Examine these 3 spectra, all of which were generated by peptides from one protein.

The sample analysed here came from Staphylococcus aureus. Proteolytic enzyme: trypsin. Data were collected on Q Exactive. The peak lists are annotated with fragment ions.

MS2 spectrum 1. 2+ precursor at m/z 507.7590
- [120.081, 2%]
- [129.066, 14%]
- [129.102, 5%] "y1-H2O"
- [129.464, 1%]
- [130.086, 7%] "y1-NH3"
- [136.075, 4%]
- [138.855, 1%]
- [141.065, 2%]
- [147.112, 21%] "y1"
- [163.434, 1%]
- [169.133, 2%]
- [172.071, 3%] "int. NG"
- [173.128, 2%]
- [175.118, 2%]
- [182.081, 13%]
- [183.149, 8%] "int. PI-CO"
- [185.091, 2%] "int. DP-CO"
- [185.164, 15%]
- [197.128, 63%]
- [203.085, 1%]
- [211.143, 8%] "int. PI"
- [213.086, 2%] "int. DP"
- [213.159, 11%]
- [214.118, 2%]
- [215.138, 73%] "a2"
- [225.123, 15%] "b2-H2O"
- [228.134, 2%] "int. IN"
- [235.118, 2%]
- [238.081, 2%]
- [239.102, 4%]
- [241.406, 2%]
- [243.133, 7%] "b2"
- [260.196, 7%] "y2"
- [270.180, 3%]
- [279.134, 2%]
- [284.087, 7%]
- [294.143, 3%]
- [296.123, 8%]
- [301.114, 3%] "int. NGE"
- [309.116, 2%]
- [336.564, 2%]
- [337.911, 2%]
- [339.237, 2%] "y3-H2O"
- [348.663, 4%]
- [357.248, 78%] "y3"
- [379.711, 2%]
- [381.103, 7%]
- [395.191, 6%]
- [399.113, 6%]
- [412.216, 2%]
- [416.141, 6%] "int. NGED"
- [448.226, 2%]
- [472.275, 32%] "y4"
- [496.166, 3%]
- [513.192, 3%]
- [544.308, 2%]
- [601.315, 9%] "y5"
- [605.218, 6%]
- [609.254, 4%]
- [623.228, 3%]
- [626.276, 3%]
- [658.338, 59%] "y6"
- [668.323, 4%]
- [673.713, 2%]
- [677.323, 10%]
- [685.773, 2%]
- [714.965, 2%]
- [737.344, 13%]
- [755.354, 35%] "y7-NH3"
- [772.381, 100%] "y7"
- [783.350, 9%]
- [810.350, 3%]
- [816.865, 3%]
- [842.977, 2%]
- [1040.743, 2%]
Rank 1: EINGEDPIK (high)

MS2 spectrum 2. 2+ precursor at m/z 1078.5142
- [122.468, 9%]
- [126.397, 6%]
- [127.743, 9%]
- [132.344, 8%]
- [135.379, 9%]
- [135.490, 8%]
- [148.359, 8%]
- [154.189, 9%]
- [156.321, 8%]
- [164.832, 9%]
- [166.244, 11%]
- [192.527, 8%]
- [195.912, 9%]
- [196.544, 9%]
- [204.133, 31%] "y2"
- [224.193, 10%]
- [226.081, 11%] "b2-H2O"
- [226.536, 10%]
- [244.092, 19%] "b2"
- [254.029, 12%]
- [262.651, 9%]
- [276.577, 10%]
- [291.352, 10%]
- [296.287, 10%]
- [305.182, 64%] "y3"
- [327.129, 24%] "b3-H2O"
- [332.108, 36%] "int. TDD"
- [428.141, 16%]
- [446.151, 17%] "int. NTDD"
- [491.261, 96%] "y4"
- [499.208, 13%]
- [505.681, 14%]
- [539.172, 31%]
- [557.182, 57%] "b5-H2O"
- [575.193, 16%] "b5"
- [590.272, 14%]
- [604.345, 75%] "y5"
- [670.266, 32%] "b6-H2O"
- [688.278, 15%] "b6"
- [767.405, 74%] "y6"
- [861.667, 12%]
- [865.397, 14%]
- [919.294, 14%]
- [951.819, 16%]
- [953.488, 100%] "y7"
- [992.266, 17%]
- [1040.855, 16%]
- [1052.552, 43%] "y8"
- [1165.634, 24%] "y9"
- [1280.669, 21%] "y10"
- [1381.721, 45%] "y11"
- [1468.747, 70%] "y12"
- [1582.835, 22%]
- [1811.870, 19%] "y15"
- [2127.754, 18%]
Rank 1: ENTDDLSTDLVWYLWTGK (high)

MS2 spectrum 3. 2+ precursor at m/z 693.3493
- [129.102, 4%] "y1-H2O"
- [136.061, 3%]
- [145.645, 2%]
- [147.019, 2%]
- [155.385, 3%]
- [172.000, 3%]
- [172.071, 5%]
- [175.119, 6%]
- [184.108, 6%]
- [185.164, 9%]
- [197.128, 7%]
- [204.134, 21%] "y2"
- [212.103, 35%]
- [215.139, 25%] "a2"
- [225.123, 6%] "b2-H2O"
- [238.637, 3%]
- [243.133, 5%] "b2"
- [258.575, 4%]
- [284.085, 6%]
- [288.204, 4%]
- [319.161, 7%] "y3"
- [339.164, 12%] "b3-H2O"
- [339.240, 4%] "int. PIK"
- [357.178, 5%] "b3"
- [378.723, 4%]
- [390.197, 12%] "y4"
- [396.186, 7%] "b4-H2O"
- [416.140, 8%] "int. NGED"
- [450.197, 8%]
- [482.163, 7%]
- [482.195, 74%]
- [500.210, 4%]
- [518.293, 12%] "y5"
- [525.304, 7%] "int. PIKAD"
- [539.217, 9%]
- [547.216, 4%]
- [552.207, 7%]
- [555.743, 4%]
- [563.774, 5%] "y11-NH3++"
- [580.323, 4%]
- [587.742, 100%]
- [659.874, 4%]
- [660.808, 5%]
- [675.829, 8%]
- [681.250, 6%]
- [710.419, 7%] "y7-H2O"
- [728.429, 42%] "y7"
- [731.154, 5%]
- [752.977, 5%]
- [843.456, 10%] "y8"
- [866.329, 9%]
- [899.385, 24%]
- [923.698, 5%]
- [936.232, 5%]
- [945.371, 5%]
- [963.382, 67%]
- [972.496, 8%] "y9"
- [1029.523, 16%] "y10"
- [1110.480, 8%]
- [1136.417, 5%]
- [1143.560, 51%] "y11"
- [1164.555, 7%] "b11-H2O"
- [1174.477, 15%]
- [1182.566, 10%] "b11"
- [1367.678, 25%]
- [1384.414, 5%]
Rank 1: EINGEDPIKADGK (high)

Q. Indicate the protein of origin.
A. Fructose-1,6-bisphosphatase class 3 (fbp, Q99RB9).

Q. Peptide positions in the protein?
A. ENTDDLSTDLVWYLWTGK (466-483), EINGEDPIK (549-557), EINGEDPIKADGK (549-561).

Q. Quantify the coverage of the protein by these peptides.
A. They cover 5% of the protein, 31 of its 654 residues.